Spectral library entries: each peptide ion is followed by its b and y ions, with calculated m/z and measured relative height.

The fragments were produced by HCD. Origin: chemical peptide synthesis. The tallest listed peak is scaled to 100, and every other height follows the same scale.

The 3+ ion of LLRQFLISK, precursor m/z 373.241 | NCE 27
884.57=1 [b7];
771.49=34 [b6];
735.44=1 [y6];
658.40=74 [b5];
607.38=4 [y5];
511.34=19 [b4];
502.82=98 [y8²⁺];
460.31=20 [y4];
446.27=46 [y7²⁺];
386.25=1 [b6²⁺];
383.28=8 [b3];
347.23=55 [y3];
329.71=6 [b5²⁺];
256.17=3 [b4²⁺];
234.14=100 [y2];
230.66=2 [y4²⁺];
227.18=7 [b2];
192.14=1 [b3²⁺];
174.12=2 [y3²⁺];
147.11=35 [y1]

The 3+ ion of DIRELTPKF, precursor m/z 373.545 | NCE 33
728.39=1 [b6];
627.35=49 [b5];
514.26=94 [b4];
502.30=1 [y8²⁺];
492.28=18 [y4];
477.27=3 [b8²⁺];
445.76=8 [y7²⁺];
391.23=100 [y3];
385.22=35 [b3];
364.70=6 [b6²⁺];
294.18=74 [y2];
257.63=8 [b4²⁺];
246.64=3 [y4²⁺];
229.12=9 [b2];
196.12=19 [y3²⁺];
193.11=3 [b3²⁺];
166.09=31 [y1]

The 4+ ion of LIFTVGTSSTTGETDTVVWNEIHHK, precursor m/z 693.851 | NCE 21
1149.55=1 [y21²⁺];
1100.02=8 [y20²⁺];
1071.51=2 [y19²⁺];
1062.55=2 [y8];
1020.98=7 [y18²⁺];
977.47=16 [y17²⁺];
963.48=2 [y7];
933.95=26 [y16²⁺];
906.49=2 [b9];
883.43=63 [y15²⁺];
849.41=26 [y23³⁺];
832.90=100 [y14²⁺];
804.39=17 [y13²⁺];
800.39=5 [y22³⁺];
777.40=1 [y6];
766.70=7 [y21³⁺];
739.87=15 [y12²⁺];
733.68=3 [y20³⁺];
732.43=3 [b7];
689.35=11 [y11²⁺];
680.99=2 [y18³⁺];
651.98=2 [y17³⁺];
631.84=2 [y10²⁺];
631.38=3 [b6];
622.97=10 [y16³⁺];
589.29=14 [y15³⁺];
574.36=6 [b5];
531.78=2 [y8²⁺];
475.29=6 [b4];
421.23=2 [y3];
374.24=7 [b3];
284.17=2 [y2];
227.18=64 [b2];
147.11=2 [y1]